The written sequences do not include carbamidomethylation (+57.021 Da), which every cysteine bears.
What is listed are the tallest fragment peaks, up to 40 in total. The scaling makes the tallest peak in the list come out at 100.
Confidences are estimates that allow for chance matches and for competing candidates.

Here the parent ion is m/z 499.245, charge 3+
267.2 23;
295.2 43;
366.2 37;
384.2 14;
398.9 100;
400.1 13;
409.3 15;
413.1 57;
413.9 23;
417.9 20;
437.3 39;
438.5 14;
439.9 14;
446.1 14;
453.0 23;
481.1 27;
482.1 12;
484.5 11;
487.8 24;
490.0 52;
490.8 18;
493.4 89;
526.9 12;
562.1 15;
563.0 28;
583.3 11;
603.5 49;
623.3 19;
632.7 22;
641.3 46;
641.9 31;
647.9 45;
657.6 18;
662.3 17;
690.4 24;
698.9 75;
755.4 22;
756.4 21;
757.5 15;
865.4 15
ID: VDKDFGPNGEVRY 99%
PTMs: none | Calculated monoisotopic mass: 1494.7103 Da | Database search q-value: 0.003 | From protein: Protocadherin Fat 4 (FAT4, Q6V0I7) | Residues: 1125-1137 | Peptide ends: one end was not made by the enzyme | Order not shown by the fragments: K3-F5, P7-N8, G9-Y13
Explained peaks:
  623.3 y5+
  417.9 y7++
  446.1 y8++
  641.3 y11++
  698.9 y12++
  662.3 b6+
  437.3 y3+ or b8++
  493.4 precursor-H2O+++

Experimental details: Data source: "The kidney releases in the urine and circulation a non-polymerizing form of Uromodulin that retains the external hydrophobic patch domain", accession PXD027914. Origin (species): Homo sapiens. The sample: method: Orbitrap Fusion Lumos, chymotrypsin digest, CID. Protease for the digest: chymotrypsin. The data were collected using CID fragmentation. The fragment scans are low resolution (about ±0.5 m/z).